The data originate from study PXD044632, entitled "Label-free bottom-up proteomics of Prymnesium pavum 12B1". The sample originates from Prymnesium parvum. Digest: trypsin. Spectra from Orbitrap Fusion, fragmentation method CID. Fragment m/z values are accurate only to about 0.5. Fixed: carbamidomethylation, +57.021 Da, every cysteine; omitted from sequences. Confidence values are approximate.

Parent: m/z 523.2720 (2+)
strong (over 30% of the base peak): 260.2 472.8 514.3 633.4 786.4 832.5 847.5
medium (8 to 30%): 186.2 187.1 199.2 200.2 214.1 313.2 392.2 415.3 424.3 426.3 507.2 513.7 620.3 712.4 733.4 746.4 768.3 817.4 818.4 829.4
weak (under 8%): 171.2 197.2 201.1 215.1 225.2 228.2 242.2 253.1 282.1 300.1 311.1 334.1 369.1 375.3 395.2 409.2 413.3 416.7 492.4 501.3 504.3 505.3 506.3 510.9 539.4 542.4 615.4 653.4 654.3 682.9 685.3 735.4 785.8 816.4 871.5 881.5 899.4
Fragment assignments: 260.2 y2; 375.3 y3; 504.3 y4; 633.4 y5; 746.4 y6; 847.5 y7; 424.3 y7^2; 472.8 y8^2; 199.2 b2; 300.1 b3; 413.3 b4; 542.4 b5; 786.4 b7; 899.4 b8; 242.2 y2-H2O; 829.4 y7-H2O; 415.3 y7-H2O^2; 282.1 b3-H2O; 395.2 b4-H2O; 653.4 b6-H2O; 768.3 b7-H2O; 881.5 b8-H2O; 171.2 a2; 871.5 a8; 514.3 parent-H2O^2
Candidate: TPTIEEDLK
How sure: near certain, 99%
Modified residues: none
Elemental formula: C45H76N10O18
Backbone bonds with an ion: 8 of 8
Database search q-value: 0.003
Protein match: Methyltransferase type 11 domain-containing protein (AB1Y20_001905, A0AB34J6E6)
Precursor neutral mass: 1044.529 Da
Stretches of unproven order: none